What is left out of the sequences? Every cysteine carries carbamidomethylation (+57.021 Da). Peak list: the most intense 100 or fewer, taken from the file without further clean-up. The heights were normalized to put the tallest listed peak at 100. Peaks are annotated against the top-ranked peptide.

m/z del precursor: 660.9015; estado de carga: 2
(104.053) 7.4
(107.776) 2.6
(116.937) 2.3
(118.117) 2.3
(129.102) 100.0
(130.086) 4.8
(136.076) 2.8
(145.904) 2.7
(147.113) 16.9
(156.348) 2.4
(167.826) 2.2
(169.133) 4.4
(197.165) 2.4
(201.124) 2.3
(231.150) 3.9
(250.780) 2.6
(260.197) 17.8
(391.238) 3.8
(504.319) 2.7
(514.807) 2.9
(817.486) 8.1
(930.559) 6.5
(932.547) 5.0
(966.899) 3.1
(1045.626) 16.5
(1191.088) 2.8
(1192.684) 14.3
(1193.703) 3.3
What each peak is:
147.113	y(1)+ +K
260.197	y(2)+ +L
391.238	y(3)+ +M
504.319	y(4)+ +I
932.547	y(8)+
1045.626	y(9)+ +L
1192.684	y(10)+ +F
817.486	b(7)+
930.559	b(8)+ +I
129.102	y(1)-H2O+
130.086	y(1)-NH3+
514.807	y(9)-NH3++
201.124	internal SI
104.053	immonium M
Peptide candidates:
  KFLDSILIMLK | 99%
PTMs: none
Chemical formula: C63H109N13O15S
Mass error: -0.2 ppm
Intensity explained: 84%
Bond coverage: 7 of 10
Measured neutral mass: 1319.788 Da
Residues whose order the peaks leave open: D4-L7

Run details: Origin (species): Nitrososphaera viennensis EN76. Sample conditions: strain: EN76; material: cells; treatment: copper limitation (TETA chelator); time: 13 days; extract: TRIzol protein extract. Digestion of the proteins employed trypsin. Source instrument: Q Exactive Plus. Peaks come from MaxQuant's processed lists, in which most multiply charged fragments are given as 1+.